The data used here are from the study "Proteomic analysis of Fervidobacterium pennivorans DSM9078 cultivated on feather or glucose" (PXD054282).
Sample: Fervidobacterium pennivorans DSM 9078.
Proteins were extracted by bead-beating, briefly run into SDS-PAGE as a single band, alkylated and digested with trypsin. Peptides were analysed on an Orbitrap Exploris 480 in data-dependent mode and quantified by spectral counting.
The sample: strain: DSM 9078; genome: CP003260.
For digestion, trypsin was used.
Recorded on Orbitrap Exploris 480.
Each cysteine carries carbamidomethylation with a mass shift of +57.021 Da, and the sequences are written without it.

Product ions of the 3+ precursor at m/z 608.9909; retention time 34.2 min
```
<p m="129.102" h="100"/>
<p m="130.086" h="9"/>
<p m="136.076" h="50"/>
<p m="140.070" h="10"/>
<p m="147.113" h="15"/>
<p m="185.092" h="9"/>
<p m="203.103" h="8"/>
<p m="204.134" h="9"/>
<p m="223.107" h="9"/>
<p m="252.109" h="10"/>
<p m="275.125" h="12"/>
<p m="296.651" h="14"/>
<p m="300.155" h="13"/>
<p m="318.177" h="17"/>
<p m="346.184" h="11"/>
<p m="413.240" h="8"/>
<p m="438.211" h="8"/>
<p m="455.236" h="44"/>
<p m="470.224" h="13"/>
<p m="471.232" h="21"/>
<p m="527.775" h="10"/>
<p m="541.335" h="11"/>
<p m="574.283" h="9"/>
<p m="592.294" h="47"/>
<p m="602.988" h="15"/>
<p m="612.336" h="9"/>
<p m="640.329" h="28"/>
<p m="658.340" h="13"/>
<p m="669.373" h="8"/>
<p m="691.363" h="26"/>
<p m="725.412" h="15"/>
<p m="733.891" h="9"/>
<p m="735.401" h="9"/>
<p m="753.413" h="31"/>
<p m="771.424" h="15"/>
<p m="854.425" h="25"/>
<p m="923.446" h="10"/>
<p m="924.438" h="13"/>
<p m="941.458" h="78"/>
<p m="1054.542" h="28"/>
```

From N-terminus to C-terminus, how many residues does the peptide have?
Its length is 16 residues.

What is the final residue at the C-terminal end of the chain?
Lysine, symbol K.

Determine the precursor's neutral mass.
1823.951 Da; that is (m/z − 1.00728) times 3.

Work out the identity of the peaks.
mz,ion
129.102,y1-H2O
941.458,y8
136.076,immonium Y
592.294,y5
455.236,y4
753.413,b7-H2O
1054.542,y9
640.329,b6-H2O
691.363,y6
854.425,y7
471.232,y8++
318.177,y3
602.988,parent-H2O+++
147.113,y1
771.424,b7
296.651,y5++
470.224,b4-H2O
924.438,y8-NH3
300.155,int. EGL
658.340,b6
275.125,int. HH
346.184,y6++
923.446,y8-H2O
527.775,y9++
252.109,int. HN
204.134,y2
733.891,y13++
130.086,y1-NH3
203.103,a2
438.211,y4-NH3
413.240,int. EGLI
669.373,y12++

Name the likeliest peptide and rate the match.
ETKEGLIISYVHHNGK - 99%